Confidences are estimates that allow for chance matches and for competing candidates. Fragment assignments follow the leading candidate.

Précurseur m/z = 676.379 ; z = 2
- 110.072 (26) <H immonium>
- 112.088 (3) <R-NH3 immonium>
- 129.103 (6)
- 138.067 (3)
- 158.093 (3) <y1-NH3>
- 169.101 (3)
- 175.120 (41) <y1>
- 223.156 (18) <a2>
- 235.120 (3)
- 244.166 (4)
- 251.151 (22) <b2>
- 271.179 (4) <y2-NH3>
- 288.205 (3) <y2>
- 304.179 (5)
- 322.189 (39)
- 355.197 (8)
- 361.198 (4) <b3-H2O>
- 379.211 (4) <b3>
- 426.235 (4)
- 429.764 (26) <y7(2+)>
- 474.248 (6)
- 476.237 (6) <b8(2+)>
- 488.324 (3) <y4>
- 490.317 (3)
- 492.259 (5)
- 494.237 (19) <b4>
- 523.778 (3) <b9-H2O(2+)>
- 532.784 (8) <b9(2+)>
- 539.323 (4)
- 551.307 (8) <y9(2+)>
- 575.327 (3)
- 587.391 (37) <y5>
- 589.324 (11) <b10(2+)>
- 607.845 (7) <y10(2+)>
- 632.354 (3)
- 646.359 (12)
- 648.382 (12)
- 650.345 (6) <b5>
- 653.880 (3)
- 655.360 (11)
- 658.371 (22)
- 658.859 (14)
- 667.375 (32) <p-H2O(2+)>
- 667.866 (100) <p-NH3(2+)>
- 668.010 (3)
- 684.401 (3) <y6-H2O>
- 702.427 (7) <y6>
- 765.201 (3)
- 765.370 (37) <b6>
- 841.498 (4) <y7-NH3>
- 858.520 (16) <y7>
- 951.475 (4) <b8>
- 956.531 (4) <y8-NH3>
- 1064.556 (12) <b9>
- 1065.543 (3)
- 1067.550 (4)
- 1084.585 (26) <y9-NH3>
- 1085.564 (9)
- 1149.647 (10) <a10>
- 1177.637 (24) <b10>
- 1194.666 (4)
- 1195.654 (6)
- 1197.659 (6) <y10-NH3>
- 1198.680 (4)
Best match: HIQDRDVSLLR - 0.99
PTMs: none; Elemental formula: C57H98N20O18; Monoisotopic mass: 1350.7368 Da; Intensity explained: 72%; Cleavages seen: 10 of 10; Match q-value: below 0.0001; Protein: Pyridoxine 5'-phosphate synthase (pdxJ, Q3V891); Protein positions: 50-60

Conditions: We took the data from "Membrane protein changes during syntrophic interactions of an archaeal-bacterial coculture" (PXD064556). Organisms in this study: Nitratidesulfovibrio vulgaris str. Hildenborough and Methanococcus maripaludis S2. Conditions of this sample: material: whole cells; medium: CCMA medium, anaerobic, 37 °C; time: stationary phase. Enzyme: trypsin. Note that the data were acquired on Orbitrap Exploris 480 with HCD fragmentation.